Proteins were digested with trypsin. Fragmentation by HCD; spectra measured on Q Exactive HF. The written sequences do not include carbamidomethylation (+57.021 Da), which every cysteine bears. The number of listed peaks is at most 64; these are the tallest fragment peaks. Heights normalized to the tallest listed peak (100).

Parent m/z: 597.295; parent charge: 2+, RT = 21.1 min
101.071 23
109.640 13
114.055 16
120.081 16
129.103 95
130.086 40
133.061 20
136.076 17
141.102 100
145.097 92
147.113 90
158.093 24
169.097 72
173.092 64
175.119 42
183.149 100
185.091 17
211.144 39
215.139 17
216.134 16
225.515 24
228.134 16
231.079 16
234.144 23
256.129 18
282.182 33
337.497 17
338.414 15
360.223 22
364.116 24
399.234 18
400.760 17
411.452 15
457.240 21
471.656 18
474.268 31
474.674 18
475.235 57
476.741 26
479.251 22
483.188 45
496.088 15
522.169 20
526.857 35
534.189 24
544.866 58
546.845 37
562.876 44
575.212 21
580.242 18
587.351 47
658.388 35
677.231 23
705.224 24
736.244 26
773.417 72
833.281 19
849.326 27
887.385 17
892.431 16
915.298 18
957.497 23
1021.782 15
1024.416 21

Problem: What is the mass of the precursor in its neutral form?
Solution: M = (m/z − 1.00728) × 2 = 1192.575 Da.

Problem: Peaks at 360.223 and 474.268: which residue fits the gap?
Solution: Gap: 114.045 | Match: asparagine (N) | Residue mass: 114.043

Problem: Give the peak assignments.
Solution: 147.113: y1+, 360.223: y3+, 474.268: y4+, 587.351: y5+, 658.388: y6+, 773.417: y7+, 173.092: b2+, 129.103: y1-H2O+, 130.086: y1-NH3+, 457.240: y4-NH3+, 957.497: y9-CH4SO+, 256.129: b3-H2O+, 145.097: a2+, 364.116: internal TM[+15.9949]D

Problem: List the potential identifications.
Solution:
1) TATM[+15.9949]DAINNVK - 99%

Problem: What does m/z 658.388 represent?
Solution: m/z 658.388 is due to y6+, that is, the last 6 residues (AINNVK), charge 1+.